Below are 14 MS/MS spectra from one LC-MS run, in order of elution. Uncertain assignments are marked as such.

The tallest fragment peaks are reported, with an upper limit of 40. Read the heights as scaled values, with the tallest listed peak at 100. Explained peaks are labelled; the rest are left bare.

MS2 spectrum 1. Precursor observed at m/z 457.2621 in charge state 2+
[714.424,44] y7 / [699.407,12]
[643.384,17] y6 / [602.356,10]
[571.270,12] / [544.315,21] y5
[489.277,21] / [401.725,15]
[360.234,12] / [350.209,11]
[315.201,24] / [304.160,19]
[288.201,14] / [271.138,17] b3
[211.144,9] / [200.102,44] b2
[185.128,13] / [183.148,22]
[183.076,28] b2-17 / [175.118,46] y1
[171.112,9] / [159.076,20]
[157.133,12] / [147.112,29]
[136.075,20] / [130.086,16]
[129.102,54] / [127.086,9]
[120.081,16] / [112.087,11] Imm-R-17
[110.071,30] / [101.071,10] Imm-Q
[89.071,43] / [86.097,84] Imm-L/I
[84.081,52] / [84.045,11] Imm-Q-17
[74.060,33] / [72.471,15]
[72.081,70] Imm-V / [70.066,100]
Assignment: AQAVAQLGR (high)
PTMs: none; Cleavages seen: 4 of 8; Protein: NADH:ubiquinone reductase (non-electrogenic) (ndh, A0A0K2GB79); Observed mass: 912.510 Da

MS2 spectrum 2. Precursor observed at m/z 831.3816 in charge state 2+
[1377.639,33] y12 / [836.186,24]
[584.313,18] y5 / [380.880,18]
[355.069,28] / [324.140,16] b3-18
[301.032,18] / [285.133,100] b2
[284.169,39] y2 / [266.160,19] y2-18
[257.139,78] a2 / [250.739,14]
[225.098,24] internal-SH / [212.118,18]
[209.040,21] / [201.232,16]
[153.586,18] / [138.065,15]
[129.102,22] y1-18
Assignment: HFGTQTQYDNVSHK (low)
Observed mass: 1660.749 Da

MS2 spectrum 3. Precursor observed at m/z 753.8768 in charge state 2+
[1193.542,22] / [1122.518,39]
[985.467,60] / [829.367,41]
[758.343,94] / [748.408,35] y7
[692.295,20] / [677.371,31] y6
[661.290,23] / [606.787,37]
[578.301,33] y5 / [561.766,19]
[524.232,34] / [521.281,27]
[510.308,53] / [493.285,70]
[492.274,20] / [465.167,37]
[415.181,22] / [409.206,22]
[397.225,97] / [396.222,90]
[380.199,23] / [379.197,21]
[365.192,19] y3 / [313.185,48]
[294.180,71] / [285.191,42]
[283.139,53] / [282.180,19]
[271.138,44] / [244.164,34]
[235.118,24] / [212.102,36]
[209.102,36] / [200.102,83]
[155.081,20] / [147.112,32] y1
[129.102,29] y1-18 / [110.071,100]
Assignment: NVTRGC(cam)AAVVNAM(ox)K (fairly high) / AGAIAHGVAPHDDFK at M+1 (very low)
Another sequence also explains some of the peaks.
PTMs: carbamidomethylation on C6 and oxidation on M13; Cleavages seen: 5 of 13; Protein: Uroporphyrin-III C-methyltransferase (cbiG, A0A0K2GBQ5); Observed mass: 1505.739 Da

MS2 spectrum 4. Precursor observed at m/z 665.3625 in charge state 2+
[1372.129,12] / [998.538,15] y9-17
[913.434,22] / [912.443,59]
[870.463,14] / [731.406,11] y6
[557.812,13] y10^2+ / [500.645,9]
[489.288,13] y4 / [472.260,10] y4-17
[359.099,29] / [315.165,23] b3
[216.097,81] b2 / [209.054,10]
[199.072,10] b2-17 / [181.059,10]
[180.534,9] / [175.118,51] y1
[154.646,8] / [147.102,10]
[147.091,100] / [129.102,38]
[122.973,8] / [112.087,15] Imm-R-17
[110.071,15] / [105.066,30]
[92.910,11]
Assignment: SQVQGVLEASRR (fairly high)
PTMs: none; Cleavages seen: 5 of 11; Protein: Isoleucine--tRNA ligase (ileS, A0A0K2G8W7); Observed mass: 1328.710 Da

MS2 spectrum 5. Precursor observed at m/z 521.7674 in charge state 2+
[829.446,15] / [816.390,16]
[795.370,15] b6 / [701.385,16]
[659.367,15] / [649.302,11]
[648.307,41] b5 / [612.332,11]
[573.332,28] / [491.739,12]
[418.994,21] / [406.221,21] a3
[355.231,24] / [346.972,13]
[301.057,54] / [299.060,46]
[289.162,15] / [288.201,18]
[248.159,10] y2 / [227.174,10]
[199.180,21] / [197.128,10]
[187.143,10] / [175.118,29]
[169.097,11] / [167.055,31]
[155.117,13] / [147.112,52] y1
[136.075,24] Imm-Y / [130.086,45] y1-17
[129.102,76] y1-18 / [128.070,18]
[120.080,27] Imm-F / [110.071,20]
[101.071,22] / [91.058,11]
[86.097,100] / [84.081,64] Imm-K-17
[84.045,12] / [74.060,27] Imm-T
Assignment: NYRVDFTK (fairly high)
PTMs: none; Cleavages seen: 3 of 7; Protein: NAD-dependent epimerase/dehydratase (NITMOv2_3409, A0A0K2GFS2); Observed mass: 1041.520 Da

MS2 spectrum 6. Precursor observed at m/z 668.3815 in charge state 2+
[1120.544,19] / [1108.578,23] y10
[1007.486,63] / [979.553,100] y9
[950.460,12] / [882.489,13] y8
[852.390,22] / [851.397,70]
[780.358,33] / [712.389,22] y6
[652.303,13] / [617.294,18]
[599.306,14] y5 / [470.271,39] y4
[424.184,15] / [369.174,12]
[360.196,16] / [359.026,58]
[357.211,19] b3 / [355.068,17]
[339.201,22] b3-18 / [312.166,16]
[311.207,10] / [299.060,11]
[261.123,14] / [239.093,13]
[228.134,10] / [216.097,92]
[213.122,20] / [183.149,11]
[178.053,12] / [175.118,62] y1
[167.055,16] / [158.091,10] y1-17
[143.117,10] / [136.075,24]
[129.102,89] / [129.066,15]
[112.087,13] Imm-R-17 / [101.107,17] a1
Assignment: KVEPGLLEPTPR (high)
PTMs: none; Cleavages seen: 7 of 11; Protein: tRNA (adenine(58)-N(1))-methyltransferase TrmI (trmI, A0A0K2G779); Observed mass: 1334.748 Da
Another precursor seems to contribute: TNLGVAYQEQGR/2 at m/z 668.33, with b2 216.097, y3 360.196, y5 617.294, y6 780.358, y7 851.397, y8 950.460, y9 1007.486

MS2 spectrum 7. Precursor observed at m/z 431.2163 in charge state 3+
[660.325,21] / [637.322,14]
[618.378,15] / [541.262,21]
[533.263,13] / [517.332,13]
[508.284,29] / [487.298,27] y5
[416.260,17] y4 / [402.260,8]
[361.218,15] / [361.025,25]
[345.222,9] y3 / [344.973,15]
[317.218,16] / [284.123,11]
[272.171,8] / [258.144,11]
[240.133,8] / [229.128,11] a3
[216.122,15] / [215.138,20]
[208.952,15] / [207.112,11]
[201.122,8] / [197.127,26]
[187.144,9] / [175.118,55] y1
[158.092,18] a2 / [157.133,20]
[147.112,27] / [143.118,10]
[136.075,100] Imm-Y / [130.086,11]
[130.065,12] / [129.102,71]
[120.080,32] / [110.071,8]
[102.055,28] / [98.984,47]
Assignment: NAAADQAYAAVAR (fairly high)
PTMs: none; Cleavages seen: 4 of 12; Protein: Lipoprotein LPP20-like domain-containing protein (NITMOv2_3175, A0A0K2GFE9); Observed mass: 1290.627 Da

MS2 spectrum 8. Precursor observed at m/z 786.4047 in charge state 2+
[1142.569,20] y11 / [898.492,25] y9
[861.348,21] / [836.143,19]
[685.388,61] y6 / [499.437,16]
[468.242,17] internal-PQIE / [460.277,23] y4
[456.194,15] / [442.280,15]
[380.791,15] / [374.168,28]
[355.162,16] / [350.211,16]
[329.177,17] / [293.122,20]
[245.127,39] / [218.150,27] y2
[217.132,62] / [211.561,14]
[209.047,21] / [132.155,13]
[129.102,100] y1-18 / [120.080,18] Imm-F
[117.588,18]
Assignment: GKPFEDGGVPQIEAK (fairly high)
PTMs: none; Cleavages seen: 5 of 14; Protein: Uncharacterized protein (NITMOv2_3986, A0A0K2GHD6); Observed mass: 1570.795 Da

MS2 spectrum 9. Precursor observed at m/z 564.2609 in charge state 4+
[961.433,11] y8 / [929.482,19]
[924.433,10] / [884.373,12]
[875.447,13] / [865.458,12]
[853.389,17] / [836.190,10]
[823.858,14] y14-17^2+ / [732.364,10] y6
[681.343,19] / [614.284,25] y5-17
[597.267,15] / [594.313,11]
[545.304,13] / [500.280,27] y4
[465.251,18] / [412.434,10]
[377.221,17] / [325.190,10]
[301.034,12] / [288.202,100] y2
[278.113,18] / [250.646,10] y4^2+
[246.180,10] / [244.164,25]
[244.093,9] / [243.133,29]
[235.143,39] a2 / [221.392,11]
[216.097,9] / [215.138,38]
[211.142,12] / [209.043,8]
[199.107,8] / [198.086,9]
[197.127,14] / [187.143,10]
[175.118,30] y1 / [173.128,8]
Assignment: VYNTLQQGDHHNDTMPDLR (fairly high)
PTMs: none; Cleavages seen: 5 of 18; Protein: Plastocyanin-like domain-containing protein (NITMOv2_4529, A0A0K2GIY6); Observed mass: 2253.014 Da

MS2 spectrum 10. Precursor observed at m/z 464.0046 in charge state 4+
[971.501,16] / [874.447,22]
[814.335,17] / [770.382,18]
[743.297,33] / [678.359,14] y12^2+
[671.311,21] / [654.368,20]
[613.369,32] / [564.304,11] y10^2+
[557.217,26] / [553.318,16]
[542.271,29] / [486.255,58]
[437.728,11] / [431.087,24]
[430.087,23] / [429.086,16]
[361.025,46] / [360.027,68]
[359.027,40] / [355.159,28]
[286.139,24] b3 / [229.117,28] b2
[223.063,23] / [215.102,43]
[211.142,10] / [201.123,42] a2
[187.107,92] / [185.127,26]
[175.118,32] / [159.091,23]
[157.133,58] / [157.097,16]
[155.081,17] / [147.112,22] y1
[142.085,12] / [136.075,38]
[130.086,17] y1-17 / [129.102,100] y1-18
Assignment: VEGVILDSHETVGELKK (fairly high)
PTMs: none; Cleavages seen: 5 of 16; Protein: Putative Peptidase S49, signal peptide peptidase SppA (NITMOv2_0360, A0A0K2G741); Observed mass: 1851.989 Da
Another precursor seems to contribute: DVAMPGYTHLQR/3 at m/z 463.23, with y1 175.118, b2 215.102, y4 553.318, y5 654.368, y7 874.447, y8 971.501

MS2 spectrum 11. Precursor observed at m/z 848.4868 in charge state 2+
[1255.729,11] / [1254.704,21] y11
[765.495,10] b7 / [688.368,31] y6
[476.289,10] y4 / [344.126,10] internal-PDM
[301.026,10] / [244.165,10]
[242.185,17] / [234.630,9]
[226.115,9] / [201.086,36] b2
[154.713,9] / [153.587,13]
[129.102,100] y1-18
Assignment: EAIKPLLKDPDMVVK (fairly high)
PTMs: none; Cleavages seen: 5 of 14; Protein: HEAT repeat domain-containing protein (NITMOv2_1179, A0A0K2G9J4); Observed mass: 1694.959 Da

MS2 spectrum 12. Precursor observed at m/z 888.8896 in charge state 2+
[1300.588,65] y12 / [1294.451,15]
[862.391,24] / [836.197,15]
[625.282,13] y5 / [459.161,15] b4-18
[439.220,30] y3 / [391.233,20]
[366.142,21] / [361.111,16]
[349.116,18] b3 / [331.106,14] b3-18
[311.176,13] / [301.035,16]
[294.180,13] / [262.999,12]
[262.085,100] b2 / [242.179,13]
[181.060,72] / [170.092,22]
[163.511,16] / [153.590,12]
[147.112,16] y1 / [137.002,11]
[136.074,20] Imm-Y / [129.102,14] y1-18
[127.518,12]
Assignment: NM(ox)SQPGYTGSLADYEK (fairly high)
PTMs: oxidation on M2; Cleavages seen: 6 of 15; Protein: NADH-quinone oxidoreductase subunit F (nuoF, A0A0K2G7R9); Observed mass: 1775.765 Da

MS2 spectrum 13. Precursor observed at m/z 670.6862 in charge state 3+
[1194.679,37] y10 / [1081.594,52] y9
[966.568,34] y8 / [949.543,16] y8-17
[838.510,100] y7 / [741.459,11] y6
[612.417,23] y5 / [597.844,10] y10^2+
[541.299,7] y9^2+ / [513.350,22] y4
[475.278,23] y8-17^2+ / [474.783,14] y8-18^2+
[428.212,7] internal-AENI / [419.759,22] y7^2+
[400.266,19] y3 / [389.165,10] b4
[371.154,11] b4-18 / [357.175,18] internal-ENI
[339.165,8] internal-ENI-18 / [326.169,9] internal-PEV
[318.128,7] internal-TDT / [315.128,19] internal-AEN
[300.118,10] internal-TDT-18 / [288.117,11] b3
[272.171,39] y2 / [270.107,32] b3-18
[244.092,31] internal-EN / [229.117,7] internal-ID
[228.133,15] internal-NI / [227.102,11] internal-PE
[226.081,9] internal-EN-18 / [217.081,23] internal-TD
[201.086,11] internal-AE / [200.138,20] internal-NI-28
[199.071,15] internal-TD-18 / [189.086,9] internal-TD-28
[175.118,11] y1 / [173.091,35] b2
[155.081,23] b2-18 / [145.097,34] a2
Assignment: ATDTAENIIDQPEVLKPR (high)
PTMs: none; Cleavages seen: 13 of 17; Protein: Ferredoxin (NITMOv2_0694, A0A0K2G870); Observed mass: 2009.037 Da

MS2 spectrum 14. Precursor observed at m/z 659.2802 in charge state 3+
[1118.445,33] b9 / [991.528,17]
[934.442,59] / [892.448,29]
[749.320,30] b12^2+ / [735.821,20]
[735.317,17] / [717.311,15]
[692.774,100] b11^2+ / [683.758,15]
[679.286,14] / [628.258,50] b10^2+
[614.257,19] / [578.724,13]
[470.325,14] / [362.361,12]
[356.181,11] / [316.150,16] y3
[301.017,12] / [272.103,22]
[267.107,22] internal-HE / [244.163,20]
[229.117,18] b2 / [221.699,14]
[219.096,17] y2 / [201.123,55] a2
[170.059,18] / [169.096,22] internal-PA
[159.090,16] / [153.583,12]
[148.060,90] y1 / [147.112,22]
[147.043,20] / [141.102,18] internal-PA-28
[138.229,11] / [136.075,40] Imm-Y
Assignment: DLDEM(ox)HDFVHEIYPAE (high)
PTMs: oxidation on M5; Cleavages seen: 8 of 15; Protein: DUF3209 domain-containing protein (NITMOv2_1591, A0A0K2GAP3); Observed mass: 1974.819 Da

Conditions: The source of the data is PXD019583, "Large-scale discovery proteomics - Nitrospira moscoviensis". Organism(s): Nitrospira moscoviensis. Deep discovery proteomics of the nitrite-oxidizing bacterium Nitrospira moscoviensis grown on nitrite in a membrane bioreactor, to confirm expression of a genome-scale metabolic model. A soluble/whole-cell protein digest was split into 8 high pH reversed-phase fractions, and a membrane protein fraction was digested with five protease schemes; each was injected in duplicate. Conditions of this sample: run type: fraction series; strain: M-1; genome: NZ_CP011801.1; material: cells; medium: NOB mineral salts medium with nitrite; setting: membrane bioreactor, steady state; extract: soluble protein fraction, high pH reversed-phase fractionated; fraction: high pH fraction 3. Proteins were digested with trypsin. Analysis was carried out on Q Exactive.